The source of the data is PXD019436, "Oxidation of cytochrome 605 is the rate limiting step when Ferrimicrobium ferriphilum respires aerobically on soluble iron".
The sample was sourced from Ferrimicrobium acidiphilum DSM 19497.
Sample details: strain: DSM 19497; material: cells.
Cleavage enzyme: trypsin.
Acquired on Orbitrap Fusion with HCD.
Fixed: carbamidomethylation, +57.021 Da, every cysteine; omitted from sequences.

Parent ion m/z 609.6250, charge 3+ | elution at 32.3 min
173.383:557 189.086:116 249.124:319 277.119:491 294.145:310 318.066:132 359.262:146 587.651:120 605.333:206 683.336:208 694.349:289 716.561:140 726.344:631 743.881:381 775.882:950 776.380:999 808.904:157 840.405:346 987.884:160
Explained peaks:
726.34  y12^2
775.88  y13^2 +V
840.41  y14^2 +E
277.12  b2 +FE
694.35  y12-64^2
743.88  y13-64^2
249.12  a2
776.38  y13^2 iso1
Putative IDs:
* FEVSDLSEIEAEM[Oxidation]RR (prob. 60%)